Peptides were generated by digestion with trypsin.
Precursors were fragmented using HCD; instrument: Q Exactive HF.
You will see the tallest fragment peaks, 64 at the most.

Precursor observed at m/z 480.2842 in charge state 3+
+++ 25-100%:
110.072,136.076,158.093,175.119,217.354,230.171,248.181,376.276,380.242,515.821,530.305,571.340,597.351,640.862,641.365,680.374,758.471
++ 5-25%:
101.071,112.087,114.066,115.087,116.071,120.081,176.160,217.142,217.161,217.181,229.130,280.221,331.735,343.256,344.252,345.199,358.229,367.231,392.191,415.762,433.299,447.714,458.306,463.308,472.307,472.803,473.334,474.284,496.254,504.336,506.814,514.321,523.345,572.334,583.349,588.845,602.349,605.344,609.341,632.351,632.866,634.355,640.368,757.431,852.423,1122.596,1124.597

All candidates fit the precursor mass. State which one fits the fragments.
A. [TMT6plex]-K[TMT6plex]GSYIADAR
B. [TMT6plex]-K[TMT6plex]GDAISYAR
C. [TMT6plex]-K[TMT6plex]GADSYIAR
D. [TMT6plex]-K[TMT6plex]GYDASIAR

Choice B ([TMT6plex]-K[TMT6plex]GDAISYAR). Count of matched b and y ions: 4 for A, 11 for B, 6 for C and 4 for D.

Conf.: very likely
Assigned peaks: 112.087 [R-NH3 immonium]; 136.076 [Y immonium]; 158.093 [y1-NH3]; 175.119 [y1]; 229.130 [y2-NH3]; 230.171 [cleaved tag]; 380.242 [b3^2]; 392.191 [y3-NH3]; 415.762 [b4^2]; 472.307 [b5^2]; 474.284 [precursor-H2O^3]; 496.254 [y4]; 506.814 [b6-H2O^2]; 515.821 [b6^2]; 588.845 [b7-NH3^2]; 597.351 [b7^2]; 609.341 [y5]; 632.866 [b8^2]; 680.374 [y6]; 852.423 [y8]